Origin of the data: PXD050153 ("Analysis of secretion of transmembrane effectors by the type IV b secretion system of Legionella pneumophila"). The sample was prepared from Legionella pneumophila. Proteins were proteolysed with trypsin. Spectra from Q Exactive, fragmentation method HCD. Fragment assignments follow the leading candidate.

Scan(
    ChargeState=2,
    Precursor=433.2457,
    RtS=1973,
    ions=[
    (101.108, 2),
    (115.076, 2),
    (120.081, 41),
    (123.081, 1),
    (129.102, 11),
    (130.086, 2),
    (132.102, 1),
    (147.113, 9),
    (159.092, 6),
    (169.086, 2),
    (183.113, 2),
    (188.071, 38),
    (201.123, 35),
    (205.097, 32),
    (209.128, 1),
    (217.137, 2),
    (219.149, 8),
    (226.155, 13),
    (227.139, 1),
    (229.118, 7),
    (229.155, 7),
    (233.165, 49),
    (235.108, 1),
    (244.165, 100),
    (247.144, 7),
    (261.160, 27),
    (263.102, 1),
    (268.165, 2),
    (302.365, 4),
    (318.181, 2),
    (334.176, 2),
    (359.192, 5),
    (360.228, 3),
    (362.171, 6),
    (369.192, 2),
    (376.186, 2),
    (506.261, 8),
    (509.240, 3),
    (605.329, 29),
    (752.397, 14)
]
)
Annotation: {"147.113": "y1", "244.165": "y2", "359.192": "y3", "506.261": "y4", "605.329": "y5", "752.397": "y6", "261.160": "b2", "360.228": "b3", "129.102": "y1-H2O", "130.086": "y1-NH3", "226.155": "y2-H2O", "227.139": "y2-NH3", "233.165": "a2", "219.149": "int(FV-CO)", "235.108": "int(FD-CO)", "247.144": "int(FV)", "263.102": "int(FD)", "362.171": "int(VFD)", "509.240": "int(FVFD)", "101.108": "Imm-K", "120.081": "Imm-F"}
Likeliest peptide: LFVFDPK
Probability: 99%
Formula: C44H64N8O10; Monoisotopic mass: 864.4745 Da; Mass error: +2.7 ppm; Bond coverage: 6 of 6; Neutral mass: 864.477 Da